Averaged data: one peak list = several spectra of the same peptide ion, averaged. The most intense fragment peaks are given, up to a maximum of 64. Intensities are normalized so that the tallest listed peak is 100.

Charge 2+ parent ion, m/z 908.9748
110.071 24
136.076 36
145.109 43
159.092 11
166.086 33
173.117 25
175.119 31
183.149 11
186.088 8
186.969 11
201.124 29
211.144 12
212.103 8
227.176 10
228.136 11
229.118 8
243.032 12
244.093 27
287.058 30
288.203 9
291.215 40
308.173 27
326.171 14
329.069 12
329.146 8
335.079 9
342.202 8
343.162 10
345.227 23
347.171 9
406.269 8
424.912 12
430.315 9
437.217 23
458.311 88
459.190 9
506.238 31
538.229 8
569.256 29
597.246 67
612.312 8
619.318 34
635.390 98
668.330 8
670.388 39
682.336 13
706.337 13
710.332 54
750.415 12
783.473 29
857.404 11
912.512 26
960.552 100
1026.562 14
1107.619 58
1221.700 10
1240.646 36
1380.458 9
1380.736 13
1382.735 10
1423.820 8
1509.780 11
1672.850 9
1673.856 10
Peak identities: 175.119 y1 | 288.203 y2 | 635.390 y5 | 750.415 y6 | 960.552 y8 | 1107.619 y9 | 1380.736 y11 | 1509.780 y12 | 308.173 b1 | 437.217 b2 | 597.246 b3 | 710.332 b4 | 857.404 b5 | 569.256 a3 | 682.336 a4 | 183.149 int. PI-CO | 201.124 int. LS | 211.144 int. PI | 229.118 int. ID | 326.171 int. PID | 342.202 int. IDL | 136.076 imm Y | 145.109 intact tag
Proposed peptide: [iTRAQ4plex]-YEC[Carbamidomethyl]LFPIDLSFLR
ID confidence: very strong
Could also be: none found
Mods: an iTRAQ 4-plex tag on the N-terminus and carbamidomethylation on C3; Calculated monoisotopic mass: 1815.9351 Da; Bond coverage: 9 of 12

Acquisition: Sample origin: Plasmodium falciparum. Frag. method: HCD.